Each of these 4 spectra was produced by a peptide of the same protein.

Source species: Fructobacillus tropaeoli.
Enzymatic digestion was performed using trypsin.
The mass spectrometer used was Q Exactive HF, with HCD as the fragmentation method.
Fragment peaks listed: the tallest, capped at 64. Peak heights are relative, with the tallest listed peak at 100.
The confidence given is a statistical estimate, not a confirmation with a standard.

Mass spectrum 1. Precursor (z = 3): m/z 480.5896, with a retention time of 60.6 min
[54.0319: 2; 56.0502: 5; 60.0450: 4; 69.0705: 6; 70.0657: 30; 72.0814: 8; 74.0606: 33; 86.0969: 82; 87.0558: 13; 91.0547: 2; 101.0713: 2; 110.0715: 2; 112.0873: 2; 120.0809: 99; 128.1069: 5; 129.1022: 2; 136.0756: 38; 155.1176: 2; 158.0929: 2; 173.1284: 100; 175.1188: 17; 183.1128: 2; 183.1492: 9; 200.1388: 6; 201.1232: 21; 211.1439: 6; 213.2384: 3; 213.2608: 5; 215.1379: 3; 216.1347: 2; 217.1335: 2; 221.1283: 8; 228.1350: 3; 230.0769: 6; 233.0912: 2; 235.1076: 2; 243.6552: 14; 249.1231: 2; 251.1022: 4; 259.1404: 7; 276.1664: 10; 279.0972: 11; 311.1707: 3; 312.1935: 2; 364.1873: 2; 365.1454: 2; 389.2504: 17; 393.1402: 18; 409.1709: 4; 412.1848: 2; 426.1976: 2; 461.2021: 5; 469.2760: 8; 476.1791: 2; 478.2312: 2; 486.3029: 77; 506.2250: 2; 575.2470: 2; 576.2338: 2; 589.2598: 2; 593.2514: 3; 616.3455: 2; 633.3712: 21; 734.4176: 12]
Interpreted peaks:
y1 +R: 175.1188
y2 +T: 276.1664
y3 +L: 389.2504
y4 +P: 486.3029
y4^2+: 243.6552
y5 +F: 633.3712
y6 +T: 734.4176
b2 +SI: 201.1232
b3 +Y: 364.1873
b5 +DN: 593.2514
y1-NH3: 158.0929
y2-NH3: 259.1404
y4-NH3: 469.2760
y5-NH3: 616.3455
b2-H2O: 183.1128
b4-H2O: 461.2021
b5-H2O: 575.2470
b5-NH3: 576.2338
a1: 60.0450
a2: 173.1284
int. PL-CO: 183.1492
int. NI-CO: 200.1388
int. PL: 211.1439
int. IT: 215.1379
int. TF-CO: 221.1283
int. NI: 228.1350
int. DN: 230.0769
int. TF: 249.1231
int. YD-CO: 251.1022
int. YD: 279.0972
int. PLT: 312.1935
int. YDN: 393.1402
int. IYDN: 506.2250
imm(P): 70.0657
imm(T): 74.0606
imm(L/I): 86.0969
imm(N): 87.0558
imm(R-NH3): 112.0873
imm(F): 120.0809
imm(Y): 136.0756
Leading candidate: SIYDNITFPLTR - 99%

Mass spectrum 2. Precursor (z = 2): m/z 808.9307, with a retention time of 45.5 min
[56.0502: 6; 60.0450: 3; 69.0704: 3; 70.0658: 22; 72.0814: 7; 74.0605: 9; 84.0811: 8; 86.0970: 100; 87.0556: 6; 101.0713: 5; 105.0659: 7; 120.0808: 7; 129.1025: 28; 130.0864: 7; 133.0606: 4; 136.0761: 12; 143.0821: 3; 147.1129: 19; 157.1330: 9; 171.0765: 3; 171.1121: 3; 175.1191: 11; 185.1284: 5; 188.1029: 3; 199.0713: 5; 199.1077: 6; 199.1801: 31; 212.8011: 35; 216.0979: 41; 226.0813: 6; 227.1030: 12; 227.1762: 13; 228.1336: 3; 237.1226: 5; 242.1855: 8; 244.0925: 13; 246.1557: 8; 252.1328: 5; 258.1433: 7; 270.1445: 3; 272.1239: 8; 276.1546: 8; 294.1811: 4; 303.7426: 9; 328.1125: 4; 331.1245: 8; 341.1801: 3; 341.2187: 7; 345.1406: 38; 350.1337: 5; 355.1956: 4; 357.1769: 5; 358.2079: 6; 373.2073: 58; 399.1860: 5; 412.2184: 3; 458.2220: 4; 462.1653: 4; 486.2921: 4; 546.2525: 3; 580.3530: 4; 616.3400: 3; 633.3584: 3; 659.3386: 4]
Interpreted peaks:
y1 +K: 147.1129
y2 +E: 276.1546
y3 +P: 373.2073
y4 +I: 486.2921
y5 +F: 633.3584
b2 +SQ: 216.0979
b3 +E: 345.1406
b4 +L: 458.2220
y1-H2O: 129.1025
y1-NH3: 130.0864
y2-H2O: 258.1433
y3-H2O: 355.1956
y5-NH3: 616.3400
b2-NH3: 199.0713
b3-NH3: 328.1125
a1: 60.0450
a2: 188.1029
int. PE-CO: 199.1077
int. PE: 227.1030
int. LK: 242.1855
int. SDF: 350.1337
int. PVSD: 399.1860
int. PVSDF: 546.2525
int. PVSDFI: 659.3386
imm(P): 70.0658
imm(V): 72.0814
imm(K-NH3): 84.0811
imm(L/I): 86.0970
imm(Q): 101.0713
imm(F): 120.0808
Leading candidate: SQELKPVSDFIPEK - 99%

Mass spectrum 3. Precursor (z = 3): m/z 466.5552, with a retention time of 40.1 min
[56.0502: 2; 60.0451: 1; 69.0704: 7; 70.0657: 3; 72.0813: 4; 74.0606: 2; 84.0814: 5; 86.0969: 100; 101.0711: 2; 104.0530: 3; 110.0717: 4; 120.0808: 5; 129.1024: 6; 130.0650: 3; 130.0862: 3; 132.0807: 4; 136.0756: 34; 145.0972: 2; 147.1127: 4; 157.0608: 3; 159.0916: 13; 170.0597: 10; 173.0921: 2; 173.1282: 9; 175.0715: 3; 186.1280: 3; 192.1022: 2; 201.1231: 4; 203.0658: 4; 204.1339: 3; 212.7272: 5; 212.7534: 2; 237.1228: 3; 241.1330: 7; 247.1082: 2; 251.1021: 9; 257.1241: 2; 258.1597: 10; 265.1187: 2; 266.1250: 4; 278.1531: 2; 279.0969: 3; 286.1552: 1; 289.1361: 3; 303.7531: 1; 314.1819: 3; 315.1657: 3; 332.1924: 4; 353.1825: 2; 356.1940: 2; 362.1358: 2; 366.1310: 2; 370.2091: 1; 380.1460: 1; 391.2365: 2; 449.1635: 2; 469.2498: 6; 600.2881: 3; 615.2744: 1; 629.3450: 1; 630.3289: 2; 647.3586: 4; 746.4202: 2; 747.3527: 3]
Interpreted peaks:
y1 +K: 147.1127
y1^2+: 74.0606
y2 +G: 204.1339
y3 +Q: 332.1924
y4 +H: 469.2498
y5 +M: 600.2881
y6 +F: 747.3527
b2 +IS: 201.1231
y1-H2O: 129.1024
y1-NH3: 130.0862
y3-H2O: 314.1819
y3-NH3: 315.1657
a2: 173.1282
int. TA-CO: 145.0972
int. TA: 173.0921
int. SD-CO: 175.0715
int. SD: 203.0658
int. YT-CO: 237.1228
int. YT-H2O: 247.1082
int. DY-CO: 251.1021
int. YT: 265.1187
int. HQ: 266.1250
int. DY: 279.0969
int. DYT-H2O: 362.1358
int. SDY: 366.1310
int. DYT: 380.1460
imm(S): 60.0451
imm(K-NH3): 84.0814
imm(L/I): 86.0969
imm(Q): 101.0711
imm(M): 104.0530
imm(H): 110.0717
imm(F): 120.0808
imm(Y): 136.0756
Leading candidate: ISDYTAFMHQGK - 99%

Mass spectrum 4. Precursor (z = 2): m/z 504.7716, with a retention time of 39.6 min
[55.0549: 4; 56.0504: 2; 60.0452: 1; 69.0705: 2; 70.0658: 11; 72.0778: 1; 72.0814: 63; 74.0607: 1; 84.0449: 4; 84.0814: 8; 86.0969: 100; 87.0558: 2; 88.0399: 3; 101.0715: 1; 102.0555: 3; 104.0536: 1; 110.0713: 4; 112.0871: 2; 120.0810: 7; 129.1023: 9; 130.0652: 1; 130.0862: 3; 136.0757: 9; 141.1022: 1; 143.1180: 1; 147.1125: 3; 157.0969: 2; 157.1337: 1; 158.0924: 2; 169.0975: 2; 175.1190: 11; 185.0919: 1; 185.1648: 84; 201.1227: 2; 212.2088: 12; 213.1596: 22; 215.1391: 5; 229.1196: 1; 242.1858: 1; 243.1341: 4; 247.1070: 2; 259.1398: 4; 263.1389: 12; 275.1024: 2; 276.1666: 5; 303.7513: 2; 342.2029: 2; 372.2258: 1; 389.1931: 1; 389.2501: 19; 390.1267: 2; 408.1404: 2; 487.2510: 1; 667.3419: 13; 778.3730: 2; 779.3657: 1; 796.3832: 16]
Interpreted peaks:
y1 +R: 175.1190
y2 +T: 276.1666
y3 +L: 389.2501
y5 +YD: 667.3419
y6 +E: 796.3832
b2 +VI: 213.1596
b3 +E: 342.2029
y1-NH3: 158.0924
y2-NH3: 259.1398
y3-NH3: 372.2258
y6-H2O: 778.3730
b4-H2O: 487.2510
a2: 185.1648
int. DL-CO: 201.1227
int. LT: 215.1391
int. DL: 229.1196
int. IE: 243.1341
int. EYD-H2O: 390.1267
int. EYD: 408.1404
imm(V): 72.0814
imm(T): 74.0607
imm(E-H2O): 84.0449
imm(L/I): 86.0969
imm(D): 88.0399
imm(E): 102.0555
imm(R-NH3): 112.0871
imm(Y): 136.0757
Leading candidate: VIEYDLTR - 99%

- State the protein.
  ATPase component (PstB) (FTRO_0013610, A0A3F3GZ30).

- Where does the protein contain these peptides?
  SQELKPVSDFIPEK (5-18), SIYDNITFPLTR (129-140), ISDYTAFMHQGK (241-252), VIEYDLTR (253-260).

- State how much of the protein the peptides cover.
  Residues covered: 46; residues in the protein: 280; coverage: 16%.